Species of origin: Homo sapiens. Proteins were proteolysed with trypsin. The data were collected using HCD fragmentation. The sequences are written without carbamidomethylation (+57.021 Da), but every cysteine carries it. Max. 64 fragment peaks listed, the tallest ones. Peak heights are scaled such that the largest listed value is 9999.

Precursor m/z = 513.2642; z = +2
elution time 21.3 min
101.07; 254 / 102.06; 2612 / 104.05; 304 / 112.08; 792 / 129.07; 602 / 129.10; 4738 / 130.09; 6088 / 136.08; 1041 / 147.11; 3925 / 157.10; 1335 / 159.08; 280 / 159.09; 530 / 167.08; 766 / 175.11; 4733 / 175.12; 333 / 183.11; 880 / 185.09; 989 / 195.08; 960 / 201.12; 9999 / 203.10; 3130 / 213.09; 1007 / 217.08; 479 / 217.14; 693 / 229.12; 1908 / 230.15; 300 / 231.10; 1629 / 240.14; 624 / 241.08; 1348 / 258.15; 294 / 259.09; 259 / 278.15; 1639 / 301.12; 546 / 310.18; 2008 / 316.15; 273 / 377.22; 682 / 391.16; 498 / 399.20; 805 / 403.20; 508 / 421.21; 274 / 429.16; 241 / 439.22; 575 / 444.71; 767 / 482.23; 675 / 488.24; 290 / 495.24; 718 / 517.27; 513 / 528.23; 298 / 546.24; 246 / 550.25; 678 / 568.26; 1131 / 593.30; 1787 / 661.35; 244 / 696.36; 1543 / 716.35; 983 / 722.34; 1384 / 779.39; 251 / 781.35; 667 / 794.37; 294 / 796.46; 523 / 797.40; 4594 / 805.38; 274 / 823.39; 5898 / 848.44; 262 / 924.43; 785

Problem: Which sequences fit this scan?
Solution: DITKEEYK (85%); else EVTKEEYK (5%)
More than one peptide fits the precursor and some of the fragments.

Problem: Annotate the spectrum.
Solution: 102.06 is immonium E; 129.10 is y1-H2O; 130.09 is y1-NH3; 136.08 is immonium Y; 147.11 is y1; 201.12 is a2; 229.12 is b2; 230.15 is int TK; 231.10 is int EE-CO; 240.14 is int KE-H2O; 241.08 is int EE-H2O; 258.15 is int KE; 259.09 is int EE; 310.18 is y2; 399.20 is y6++; 421.21 is y3-H2O; 439.22 is y3; 488.24 is int TKEE; 550.25 is y4-H2O; 568.26 is y4; 696.36 is y5; 716.35 is b6; 779.39 is y6-H2O; 797.40 is y6

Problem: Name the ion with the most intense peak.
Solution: Ion: a2. m/z: 201.12. Corresponds to the first 2 residues (DI), charge 1+, minus CO.

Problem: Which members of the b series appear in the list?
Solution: b2 and b6.